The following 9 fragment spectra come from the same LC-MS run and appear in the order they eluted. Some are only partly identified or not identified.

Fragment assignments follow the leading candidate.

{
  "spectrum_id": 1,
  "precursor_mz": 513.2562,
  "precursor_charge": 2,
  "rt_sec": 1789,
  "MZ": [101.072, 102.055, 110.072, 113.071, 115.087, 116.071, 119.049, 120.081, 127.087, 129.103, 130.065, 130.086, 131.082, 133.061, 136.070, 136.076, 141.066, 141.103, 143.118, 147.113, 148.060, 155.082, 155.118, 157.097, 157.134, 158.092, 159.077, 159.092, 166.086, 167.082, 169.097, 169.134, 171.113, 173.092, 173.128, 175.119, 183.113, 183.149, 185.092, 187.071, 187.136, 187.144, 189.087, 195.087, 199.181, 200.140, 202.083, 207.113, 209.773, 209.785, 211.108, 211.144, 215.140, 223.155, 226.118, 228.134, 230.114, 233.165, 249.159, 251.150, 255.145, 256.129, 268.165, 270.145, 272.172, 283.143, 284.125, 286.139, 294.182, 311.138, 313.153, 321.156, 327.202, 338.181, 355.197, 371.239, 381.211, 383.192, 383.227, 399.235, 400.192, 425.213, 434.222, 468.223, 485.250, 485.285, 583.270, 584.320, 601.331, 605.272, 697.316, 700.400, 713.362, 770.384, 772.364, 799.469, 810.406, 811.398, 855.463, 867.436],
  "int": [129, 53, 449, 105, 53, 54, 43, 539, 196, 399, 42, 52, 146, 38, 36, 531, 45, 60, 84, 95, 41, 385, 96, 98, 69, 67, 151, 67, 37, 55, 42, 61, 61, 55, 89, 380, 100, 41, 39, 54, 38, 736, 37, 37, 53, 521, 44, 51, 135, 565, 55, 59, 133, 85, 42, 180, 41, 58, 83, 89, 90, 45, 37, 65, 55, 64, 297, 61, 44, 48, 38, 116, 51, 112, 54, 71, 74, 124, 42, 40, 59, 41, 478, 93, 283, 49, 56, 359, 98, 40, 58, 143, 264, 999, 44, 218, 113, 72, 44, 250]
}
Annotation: 770.384 = y6, 120.081 = immonium F, 136.076 = immonium Y, 434.222 = y7^2+, 175.119 = y1, 584.320 = y4, 284.125 = int PGE, 485.250 = y3, 713.362 = y5, 867.436 = y7, 228.134 = a3, 159.077 = b2, 131.082 = a2, 383.192 = int PGEV, 321.156 = y2-17, 338.181 = y2, 468.223 = y3-17, 158.092 = y1-17, 286.139 = int GEV, 102.055 = immonium E, 141.066 = b2-18, 256.129 = b3, 425.213 = y7-18^2+, 313.153 = b4
Best hit: ASPGEVFYR
Posterior probability: 99%
Mods: none; Calculated monoisotopic mass: 1024.4978 Da; Backbone bonds with an ion: 7 of 8; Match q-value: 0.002

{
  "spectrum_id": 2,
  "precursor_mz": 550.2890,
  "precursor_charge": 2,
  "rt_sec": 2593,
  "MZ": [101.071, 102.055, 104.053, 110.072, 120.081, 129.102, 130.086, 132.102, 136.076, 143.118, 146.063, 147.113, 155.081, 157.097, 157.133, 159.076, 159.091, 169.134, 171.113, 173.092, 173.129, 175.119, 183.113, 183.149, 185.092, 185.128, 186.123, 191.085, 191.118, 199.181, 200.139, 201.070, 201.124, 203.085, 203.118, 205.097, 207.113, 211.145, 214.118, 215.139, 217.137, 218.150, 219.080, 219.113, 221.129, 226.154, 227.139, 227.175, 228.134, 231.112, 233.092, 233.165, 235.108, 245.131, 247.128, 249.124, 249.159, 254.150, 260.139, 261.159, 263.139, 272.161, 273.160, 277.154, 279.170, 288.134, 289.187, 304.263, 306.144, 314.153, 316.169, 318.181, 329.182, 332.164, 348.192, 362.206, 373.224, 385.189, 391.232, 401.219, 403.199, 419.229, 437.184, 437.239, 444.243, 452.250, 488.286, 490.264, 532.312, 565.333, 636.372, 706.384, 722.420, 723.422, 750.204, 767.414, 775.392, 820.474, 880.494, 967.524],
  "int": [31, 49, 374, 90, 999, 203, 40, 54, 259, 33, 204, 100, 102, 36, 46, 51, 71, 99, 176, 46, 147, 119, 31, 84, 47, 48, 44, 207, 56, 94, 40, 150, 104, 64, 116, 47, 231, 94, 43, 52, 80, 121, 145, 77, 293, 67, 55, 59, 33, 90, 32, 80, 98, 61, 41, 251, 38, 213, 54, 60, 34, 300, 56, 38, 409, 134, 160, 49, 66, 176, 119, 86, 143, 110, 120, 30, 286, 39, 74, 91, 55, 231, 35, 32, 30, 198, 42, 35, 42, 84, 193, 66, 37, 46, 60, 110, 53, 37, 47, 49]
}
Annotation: 104.053 = immonium M, 272.161 = y3-17, 136.076 = immonium Y, 419.229 = int AIYA, 191.085 = a2, 129.102 = y1-18, 452.250 = y4, 636.372 = y6, 314.153 = b3-18, 289.187 = y3, 201.070 = b2-18, 219.080 = b2, 218.150 = y2, 348.192 = int AIY, 316.169 = int LMA, 332.164 = b3, 767.414 = y7, 201.124 = y2-17, 147.113 = y1, 565.333 = y5, 306.144 = int YAA, 403.199 = int SLMA, 967.524 = y9, 880.494 = y8, 200.139 = y2-18, 130.086 = y1-17
Best hit: MSLMAIYAAK with an M+1 precursor
Posterior probability: 99%
Mods: none; Calculated monoisotopic mass: 1097.5613 Da; Backbone bonds with an ion: 9 of 9; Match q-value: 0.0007

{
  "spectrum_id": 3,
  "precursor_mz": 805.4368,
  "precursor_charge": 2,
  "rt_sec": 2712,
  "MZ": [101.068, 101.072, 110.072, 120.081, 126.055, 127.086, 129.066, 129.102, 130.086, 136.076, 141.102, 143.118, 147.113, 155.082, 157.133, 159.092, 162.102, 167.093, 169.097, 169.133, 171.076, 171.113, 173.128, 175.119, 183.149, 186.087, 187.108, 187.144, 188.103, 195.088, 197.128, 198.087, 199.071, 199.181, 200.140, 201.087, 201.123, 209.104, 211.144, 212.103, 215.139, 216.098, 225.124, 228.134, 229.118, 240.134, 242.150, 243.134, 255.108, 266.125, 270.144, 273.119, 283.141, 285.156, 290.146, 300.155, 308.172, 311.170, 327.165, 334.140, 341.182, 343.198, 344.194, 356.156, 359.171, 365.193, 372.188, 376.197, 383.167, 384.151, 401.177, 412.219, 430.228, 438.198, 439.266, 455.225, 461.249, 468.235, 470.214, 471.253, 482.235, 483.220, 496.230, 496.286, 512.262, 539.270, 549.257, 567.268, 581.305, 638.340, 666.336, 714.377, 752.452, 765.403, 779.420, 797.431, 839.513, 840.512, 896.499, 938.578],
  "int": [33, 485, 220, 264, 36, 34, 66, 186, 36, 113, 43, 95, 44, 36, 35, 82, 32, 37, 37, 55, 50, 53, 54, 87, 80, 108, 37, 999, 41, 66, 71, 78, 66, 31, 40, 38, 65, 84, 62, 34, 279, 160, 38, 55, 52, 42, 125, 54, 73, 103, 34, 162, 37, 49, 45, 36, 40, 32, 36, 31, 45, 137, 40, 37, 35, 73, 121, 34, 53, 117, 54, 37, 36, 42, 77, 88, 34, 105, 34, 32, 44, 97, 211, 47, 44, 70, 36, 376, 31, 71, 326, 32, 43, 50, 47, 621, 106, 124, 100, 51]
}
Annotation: 187.144 = a2, 797.431 = y8, 101.072 = immonium Q, 567.268 = int PGFGHA, 215.139 = b2, 120.081 = immonium F, 110.072 = immonium H, 496.230 = int PGFGH, 273.119 = int QSG, 343.198 = b3, 372.188 = int SGQV, 266.125 = int GHA, 896.499 = y9, 439.266 = y4, 365.193 = int GHAV, 255.108 = int QSG-18, 197.128 = b2-18, 401.177 = int QSGQ, 285.156 = int GQV, 496.286 = y5, 308.172 = int HAV, 412.219 = b4-18, 430.228 = b4, 359.171 = int PGFG, 714.377 = b7
Best hit: TLQSGQVVPGFGHAVL
Posterior probability: 75%

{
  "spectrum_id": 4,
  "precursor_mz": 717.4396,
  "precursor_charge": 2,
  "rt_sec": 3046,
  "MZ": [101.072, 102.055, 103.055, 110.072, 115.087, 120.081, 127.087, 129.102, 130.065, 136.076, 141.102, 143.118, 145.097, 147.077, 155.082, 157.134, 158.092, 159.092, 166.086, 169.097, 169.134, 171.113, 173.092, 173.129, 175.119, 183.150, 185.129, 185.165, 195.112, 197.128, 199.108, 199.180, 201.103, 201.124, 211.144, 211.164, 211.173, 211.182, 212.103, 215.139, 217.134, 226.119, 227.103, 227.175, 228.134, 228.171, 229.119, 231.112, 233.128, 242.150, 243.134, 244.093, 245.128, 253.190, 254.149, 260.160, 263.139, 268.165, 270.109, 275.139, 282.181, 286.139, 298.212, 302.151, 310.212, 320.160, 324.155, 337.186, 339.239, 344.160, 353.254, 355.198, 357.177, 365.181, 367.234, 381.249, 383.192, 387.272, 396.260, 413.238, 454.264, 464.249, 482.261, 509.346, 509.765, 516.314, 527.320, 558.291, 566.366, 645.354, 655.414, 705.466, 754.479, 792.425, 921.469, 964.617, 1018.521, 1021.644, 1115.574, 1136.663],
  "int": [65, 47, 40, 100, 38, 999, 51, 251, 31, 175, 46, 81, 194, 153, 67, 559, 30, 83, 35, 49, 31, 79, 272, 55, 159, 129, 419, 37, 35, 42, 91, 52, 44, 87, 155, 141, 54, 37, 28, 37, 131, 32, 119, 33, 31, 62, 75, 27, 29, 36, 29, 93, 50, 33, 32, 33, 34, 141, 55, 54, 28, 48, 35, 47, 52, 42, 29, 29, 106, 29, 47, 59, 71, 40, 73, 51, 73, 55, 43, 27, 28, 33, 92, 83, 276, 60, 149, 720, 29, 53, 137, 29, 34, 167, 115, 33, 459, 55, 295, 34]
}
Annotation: 157.134 = a2, 185.129 = b2, 147.077 = y2, 527.320 = y6, 655.414 = y7, 1021.644 = y11, 242.150 = y3-18, 298.212 = b3, 1136.663 = y12, 754.479 = y8, 964.617 = y10, 260.160 = y3, 413.238 = b4
Best hit: ALLDGPLVKPIGLGA
Posterior probability: 90%
Mods: none; Calculated monoisotopic mass: 1432.8654 Da; Backbone bonds with an ion: 9 of 14; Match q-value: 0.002

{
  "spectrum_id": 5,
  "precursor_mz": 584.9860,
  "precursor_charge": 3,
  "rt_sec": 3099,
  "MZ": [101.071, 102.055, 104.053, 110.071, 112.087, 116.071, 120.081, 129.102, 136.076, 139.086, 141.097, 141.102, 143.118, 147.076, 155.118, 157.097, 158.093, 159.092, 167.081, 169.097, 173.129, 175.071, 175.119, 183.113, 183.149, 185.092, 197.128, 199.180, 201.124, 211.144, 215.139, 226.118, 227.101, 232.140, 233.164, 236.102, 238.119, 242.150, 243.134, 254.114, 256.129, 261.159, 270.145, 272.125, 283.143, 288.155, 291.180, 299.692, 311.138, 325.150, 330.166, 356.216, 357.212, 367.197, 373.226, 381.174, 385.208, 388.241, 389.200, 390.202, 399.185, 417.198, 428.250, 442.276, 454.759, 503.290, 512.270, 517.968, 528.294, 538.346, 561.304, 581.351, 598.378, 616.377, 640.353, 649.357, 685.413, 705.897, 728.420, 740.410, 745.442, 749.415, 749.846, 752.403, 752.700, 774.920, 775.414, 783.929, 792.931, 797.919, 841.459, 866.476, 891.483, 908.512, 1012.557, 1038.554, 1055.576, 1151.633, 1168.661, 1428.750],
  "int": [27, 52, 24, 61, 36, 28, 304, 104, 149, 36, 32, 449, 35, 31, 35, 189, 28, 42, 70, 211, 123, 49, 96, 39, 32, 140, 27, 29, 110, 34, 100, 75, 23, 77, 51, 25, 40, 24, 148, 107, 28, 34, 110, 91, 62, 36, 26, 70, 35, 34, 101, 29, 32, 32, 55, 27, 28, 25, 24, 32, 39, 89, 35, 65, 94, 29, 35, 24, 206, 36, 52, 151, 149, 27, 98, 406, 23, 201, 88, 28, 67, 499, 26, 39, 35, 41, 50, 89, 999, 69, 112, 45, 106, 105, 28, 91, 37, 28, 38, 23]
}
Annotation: 792.931 = y13^2+, 749.415 = y12^2+, 141.102 = a2, 649.357 = y10^2+, 120.081 = immonium F, 169.097 = b2, 528.294 = y8^2+, 705.897 = y11^2+, 157.097 = int PS-28, 581.351 = y5-17, 136.076 = immonium Y, 598.378 = y5, 243.134 = int LE, 185.092 = int PS, 173.129 = int SL-28, 841.459 = y14^2+, 201.124 = int SL, 270.145 = int SSL-18, 254.114 = int PSS-18, 891.483 = y7-17, 908.512 = y7, 330.166 = int SLE, 215.139 = int LE-28, 640.353 = y10-18^2+, 175.119 = y1, 454.759 = y7^2+, 272.125 = int PSS, 1038.554 = y8-17, 783.929 = y13-18^2+, 417.198 = int SSLE, 728.420 = y6-17, 232.140 = y2, 299.692 = y5^2+, 167.081 = int PS-18, 745.442 = y6, 283.143 = int FY-28, 373.226 = y6^2+, 561.304 = y14^3+, 102.055 = immonium E, 233.164 = int LF-28, 175.071 = int SS, 238.119 = b3-18, 752.403 = b13-18^2+, 183.113 = int SL-18, 1168.661 = y9, 1055.576 = y8, 288.155 = int SSL, 112.087 = immonium R-17, 311.138 = int FY, 325.150 = b4-18, 261.159 = int LF, 211.144 = int PI, 390.202 = int ELF, 183.149 = int PI-28, 147.076 = int SS-28, 503.290 = int LELF, 356.216 = int LEL, 740.410 = y12-18^2+, 1151.633 = y9-17, 256.129 = b3, 385.208 = int PSSL, 158.093 = y1-17, 291.180 = y5-17^2+, 388.241 = y3
Best hit: APSSLELFYFPIRGR
Posterior probability: 99%
Mods: none; Calculated monoisotopic mass: 1751.9359 Da; Backbone bonds with an ion: 13 of 14; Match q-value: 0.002

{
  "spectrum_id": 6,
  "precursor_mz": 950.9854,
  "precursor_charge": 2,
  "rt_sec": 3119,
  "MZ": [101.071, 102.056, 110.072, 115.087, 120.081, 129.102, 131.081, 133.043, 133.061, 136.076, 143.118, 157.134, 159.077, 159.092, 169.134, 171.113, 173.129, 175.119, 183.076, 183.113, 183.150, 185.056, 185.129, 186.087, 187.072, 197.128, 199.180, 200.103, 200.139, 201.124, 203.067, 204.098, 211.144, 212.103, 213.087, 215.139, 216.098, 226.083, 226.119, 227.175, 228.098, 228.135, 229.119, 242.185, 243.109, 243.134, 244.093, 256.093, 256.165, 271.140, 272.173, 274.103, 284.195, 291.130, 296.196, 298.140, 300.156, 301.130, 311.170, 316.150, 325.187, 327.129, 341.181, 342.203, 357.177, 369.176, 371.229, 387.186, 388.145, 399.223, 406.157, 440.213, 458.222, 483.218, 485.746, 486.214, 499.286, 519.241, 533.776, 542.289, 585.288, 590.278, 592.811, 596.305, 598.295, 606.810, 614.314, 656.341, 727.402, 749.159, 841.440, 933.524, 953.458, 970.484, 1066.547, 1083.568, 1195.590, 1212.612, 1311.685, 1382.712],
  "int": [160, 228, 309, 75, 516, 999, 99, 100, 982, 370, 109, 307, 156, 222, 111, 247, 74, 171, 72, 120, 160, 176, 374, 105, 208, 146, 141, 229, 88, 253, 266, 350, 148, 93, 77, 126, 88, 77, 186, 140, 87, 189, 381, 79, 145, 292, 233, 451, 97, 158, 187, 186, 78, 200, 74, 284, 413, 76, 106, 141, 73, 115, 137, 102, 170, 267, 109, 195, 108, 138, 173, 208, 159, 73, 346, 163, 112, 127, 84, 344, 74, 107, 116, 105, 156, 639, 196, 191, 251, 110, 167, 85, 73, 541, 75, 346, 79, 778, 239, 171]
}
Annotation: 133.061 = y1, 1212.612 = b10, 606.810 = b10^2+, 970.484 = b8, 300.156 = int EVA, 204.098 = y2, 485.746 = b8^2+, 1083.568 = b9, 542.289 = b9^2+, 298.140 = int LDS-18, 727.402 = b6, 1311.685 = b11, 102.056 = immonium E, 187.072 = y2-17, 291.130 = y3, 614.314 = b5, 387.186 = int ALDS, 656.341 = b11^2+, 274.103 = y3-17, 406.157 = y4, 1382.712 = b12, 357.177 = int QDI, 841.440 = b7, 101.071 = immonium Q, 598.295 = b10-17^2+, 316.150 = int LDS, 399.223 = int VALD, 519.241 = y5, 499.286 = b4, 371.229 = b3, 388.145 = y4-18, 590.278 = y6, 596.305 = b5-18, 186.087 = y2-18, 342.203 = int LEV, 533.776 = b9-17^2+, 242.185 = b2, 1195.590 = b10-17, 284.195 = int VAL, 1066.547 = b9-17, 953.458 = b8-17
Best hit: KLEQDINELEVALDSAN
Posterior probability: 90%
Mods: none; Calculated monoisotopic mass: 1899.9426 Da; Backbone bonds with an ion: 15 of 16; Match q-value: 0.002

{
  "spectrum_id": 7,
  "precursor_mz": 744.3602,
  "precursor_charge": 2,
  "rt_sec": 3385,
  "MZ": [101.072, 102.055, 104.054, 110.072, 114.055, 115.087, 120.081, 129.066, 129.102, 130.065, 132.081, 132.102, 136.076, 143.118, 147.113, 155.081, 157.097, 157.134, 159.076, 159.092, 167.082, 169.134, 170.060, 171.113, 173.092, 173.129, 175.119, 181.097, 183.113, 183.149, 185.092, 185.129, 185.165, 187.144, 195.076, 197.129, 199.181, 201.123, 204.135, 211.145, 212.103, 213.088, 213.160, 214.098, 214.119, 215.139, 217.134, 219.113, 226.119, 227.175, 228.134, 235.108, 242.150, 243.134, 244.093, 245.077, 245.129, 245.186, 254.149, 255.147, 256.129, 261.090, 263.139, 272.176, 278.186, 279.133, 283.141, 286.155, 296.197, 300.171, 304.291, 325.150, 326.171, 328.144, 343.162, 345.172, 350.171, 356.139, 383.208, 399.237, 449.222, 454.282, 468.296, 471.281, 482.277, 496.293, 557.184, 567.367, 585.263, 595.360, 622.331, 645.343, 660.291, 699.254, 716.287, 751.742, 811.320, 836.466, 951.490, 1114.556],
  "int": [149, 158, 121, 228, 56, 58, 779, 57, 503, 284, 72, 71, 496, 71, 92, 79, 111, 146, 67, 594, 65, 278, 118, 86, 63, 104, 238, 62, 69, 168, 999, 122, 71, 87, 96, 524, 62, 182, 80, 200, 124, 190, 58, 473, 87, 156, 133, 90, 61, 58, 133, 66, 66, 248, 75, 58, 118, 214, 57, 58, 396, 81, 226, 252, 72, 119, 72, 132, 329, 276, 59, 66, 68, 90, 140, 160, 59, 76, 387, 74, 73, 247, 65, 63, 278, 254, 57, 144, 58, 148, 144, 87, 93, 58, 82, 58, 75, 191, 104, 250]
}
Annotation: 120.081 = immonium F, 159.092 = immonium W, 136.076 = immonium Y, 1114.556 = y9, 175.119 = y1, 836.466 = y7, 345.172 = a2, 622.331 = y5, 951.490 = y8
Best hit: WWYDTLSFVNR with an M+1 precursor
Posterior probability: 80%

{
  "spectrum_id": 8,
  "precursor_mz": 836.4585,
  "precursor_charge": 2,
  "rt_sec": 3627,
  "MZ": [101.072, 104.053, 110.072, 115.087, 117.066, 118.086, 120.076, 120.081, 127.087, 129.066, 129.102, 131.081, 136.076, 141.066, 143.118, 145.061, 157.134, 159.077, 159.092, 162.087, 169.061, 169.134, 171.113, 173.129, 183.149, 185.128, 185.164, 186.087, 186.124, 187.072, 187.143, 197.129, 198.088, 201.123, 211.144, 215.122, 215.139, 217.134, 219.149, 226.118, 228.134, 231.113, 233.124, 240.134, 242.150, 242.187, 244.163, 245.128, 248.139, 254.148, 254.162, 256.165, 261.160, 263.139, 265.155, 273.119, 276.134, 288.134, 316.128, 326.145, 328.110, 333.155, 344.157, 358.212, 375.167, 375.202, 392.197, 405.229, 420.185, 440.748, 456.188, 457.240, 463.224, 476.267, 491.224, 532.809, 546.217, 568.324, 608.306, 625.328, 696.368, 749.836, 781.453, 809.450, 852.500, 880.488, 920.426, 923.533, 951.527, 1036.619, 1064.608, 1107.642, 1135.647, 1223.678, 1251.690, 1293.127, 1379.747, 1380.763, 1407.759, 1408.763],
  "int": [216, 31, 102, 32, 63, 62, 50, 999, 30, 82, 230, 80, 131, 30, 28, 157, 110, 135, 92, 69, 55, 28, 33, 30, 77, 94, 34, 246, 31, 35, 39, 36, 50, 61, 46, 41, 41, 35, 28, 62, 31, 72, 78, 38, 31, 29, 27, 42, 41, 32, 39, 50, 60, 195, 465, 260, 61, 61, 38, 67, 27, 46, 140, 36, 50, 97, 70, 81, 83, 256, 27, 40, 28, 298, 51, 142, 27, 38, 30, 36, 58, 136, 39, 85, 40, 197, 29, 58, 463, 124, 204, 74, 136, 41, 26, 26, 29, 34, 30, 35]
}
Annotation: 120.081 = immonium F, 265.155 = y2, 951.527 = b9, 476.267 = b9^2+, 273.119 = int SGQ, 440.748 = b8^2+, 101.072 = immonium Q, 1064.608 = b10, 880.488 = b8, 532.809 = b10^2+, 344.157 = int ASGQ, 1135.647 = b11, 1036.619 = a10, 375.202 = y3-18, 809.450 = b7, 420.185 = int SGQF, 118.086 = y1, 923.533 = a9, 696.368 = b6, 256.165 = int ALA, 333.155 = int GQF, 852.500 = a8, 781.453 = a7, 254.162 = b2, 568.324 = b11^2+, 625.328 = b5, 1408.763 = b14 13C, 608.306 = y6, 1407.759 = b14
Best hit: RPIEEALAAIASGQFV
Posterior probability: 99%
Mods: none; Calculated monoisotopic mass: 1670.8992 Da; Backbone bonds with an ion: 10 of 15; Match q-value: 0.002

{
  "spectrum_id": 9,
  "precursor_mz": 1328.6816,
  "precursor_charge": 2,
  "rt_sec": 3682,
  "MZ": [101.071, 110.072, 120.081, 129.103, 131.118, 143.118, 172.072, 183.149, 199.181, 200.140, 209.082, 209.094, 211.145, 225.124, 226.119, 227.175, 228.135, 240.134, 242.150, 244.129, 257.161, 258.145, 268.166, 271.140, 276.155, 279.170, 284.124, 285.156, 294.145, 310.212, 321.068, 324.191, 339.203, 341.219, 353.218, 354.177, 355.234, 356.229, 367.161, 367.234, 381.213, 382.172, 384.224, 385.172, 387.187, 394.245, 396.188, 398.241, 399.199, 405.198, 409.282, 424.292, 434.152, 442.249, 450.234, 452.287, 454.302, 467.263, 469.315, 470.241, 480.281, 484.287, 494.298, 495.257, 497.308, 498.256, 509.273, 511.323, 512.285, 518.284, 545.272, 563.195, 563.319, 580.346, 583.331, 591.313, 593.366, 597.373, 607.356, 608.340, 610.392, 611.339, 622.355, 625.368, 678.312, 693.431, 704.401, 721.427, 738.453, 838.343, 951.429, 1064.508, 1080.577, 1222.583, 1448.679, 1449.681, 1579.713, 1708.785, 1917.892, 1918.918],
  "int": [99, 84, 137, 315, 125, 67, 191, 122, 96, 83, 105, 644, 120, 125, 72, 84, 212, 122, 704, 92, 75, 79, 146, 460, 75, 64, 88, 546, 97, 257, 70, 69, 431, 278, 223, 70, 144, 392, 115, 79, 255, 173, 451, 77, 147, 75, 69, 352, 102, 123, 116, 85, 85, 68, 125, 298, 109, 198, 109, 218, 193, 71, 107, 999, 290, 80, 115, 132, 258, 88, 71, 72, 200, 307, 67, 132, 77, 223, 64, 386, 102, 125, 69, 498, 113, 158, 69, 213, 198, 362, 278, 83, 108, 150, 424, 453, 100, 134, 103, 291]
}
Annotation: 495.257 = b5-17, 242.150 = b2, 285.156 = int QVG, 625.368 = b6, 271.140 = int VGN, 1449.681 = y12 13C, 384.224 = int VGNI, 339.203 = int PLGA, 1448.679 = y12, 608.340 = b6-17, 838.343 = y6, 398.241 = b4, 129.103 = y1-18, 341.219 = b3, 951.429 = y7, 512.285 = b5, 381.213 = b4-17, 597.373 = a6, 470.241 = int PLGAM, 721.427 = b7-17, 738.453 = b7, 1222.583 = y10, 387.187 = y3-18, 268.166 = int PLG, 611.339 = int PEGTII, 225.124 = b2-17, 405.198 = y3, 678.312 = y5, 399.199 = int QVGN, 1579.713 = y13, 101.071 = immonium Q, 518.284 = y4, 284.124 = int PEG, 434.152 = int IC[+57.0215]C[+57.0215], 1064.508 = y8, 498.256 = int PEGTI, 258.145 = y2-18, 385.172 = int PEGT, 276.155 = y2, 563.195 = int C[+57.0215]C[+57.0215]IE, 484.287 = a5, 324.191 = b3-17, 607.356 = b6-18
Best hit: LQVGNILPLGAMPEGTIIC[+57.0215]C[+57.0215]IEEK with an M+1 precursor
Posterior probability: 99%
Mods: carbamidomethylation on C19 and carbamidomethylation on C20; Calculated monoisotopic mass: 2654.3482 Da; Backbone bonds with an ion: 16 of 23; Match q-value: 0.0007

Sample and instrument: Sample source (organism): Macrostomum lignano. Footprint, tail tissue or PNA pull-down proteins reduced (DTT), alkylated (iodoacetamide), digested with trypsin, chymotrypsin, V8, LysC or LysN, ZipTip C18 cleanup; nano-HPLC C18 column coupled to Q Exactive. The sample: strain: DV1. The digesting enzyme was trypsin. Instrument used: Q Exactive. Fragmentation used: HCD.